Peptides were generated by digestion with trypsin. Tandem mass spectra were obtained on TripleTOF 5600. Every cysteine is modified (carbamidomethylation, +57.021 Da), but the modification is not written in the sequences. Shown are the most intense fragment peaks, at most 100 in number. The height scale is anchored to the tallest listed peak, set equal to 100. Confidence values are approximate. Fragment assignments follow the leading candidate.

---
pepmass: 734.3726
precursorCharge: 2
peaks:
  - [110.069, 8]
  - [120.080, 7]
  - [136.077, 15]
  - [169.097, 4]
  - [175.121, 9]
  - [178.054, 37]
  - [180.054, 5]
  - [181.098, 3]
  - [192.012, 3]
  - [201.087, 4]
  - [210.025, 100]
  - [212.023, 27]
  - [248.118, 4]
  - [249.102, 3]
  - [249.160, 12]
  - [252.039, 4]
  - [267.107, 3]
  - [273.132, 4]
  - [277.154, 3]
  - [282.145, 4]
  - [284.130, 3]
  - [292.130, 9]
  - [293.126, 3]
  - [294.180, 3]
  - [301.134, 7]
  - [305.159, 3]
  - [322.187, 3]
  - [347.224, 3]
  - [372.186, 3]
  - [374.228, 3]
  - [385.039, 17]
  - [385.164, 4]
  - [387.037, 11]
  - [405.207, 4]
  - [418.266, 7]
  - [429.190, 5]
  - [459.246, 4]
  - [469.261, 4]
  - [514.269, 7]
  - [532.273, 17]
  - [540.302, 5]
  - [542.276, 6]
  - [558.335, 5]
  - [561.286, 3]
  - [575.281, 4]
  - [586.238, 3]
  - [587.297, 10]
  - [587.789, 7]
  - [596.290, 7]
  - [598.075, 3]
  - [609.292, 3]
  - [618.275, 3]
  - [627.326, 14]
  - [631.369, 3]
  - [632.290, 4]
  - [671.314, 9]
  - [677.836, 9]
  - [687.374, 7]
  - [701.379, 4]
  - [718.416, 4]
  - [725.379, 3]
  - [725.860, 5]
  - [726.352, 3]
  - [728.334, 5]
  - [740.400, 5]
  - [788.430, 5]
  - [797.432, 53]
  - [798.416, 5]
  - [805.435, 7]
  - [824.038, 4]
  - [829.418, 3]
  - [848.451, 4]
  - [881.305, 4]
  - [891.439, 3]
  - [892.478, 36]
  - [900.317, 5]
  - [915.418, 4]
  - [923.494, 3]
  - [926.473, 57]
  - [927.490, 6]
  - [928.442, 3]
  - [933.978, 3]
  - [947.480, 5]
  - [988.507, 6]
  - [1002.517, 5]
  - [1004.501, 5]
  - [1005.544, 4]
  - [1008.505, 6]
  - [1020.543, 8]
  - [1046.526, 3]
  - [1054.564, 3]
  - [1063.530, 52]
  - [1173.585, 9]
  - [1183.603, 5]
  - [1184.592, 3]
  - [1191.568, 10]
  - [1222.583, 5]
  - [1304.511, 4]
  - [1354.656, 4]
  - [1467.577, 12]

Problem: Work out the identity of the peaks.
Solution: 110.069 (imm. H); 120.080 (imm. F); 136.077 (imm. Y); 175.121 (y1); 249.160 (a2); 267.107 (int(HE)); 277.154 (b2); 292.130 (int(YQ)); 305.159 (y2-NH3); 322.187 (y2); 405.207 (b3); 429.190 (int(YQH)); 469.261 (y3); 532.273 (y9++); 540.302 (y4); 542.276 (b4); 587.297 (y10-H2O++); 587.789 (y10-NH3++); 596.290 (y10++); 627.326 (y5); 671.314 (b5); 677.836 (y11++); 725.379 (p-H2O++); 725.860 (p-NH3++); 728.334 (b6); 740.400 (y6); 797.432 (y7); 926.473 (y8); 928.442 (b8); 1046.526 (y9-NH3); 1063.530 (y9); 1173.585 (y10-H2O); 1191.568 (y10); 1354.656 (y11)

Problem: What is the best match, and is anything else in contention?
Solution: IYQHEGISAFFR
Assignment confidence: 0.99

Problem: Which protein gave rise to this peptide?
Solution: ADP/ATP translocase (SLC25A31, F1RRA6), residues 275 to 286; it is shared, with other genes numbering 1.

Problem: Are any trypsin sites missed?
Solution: No missed sites.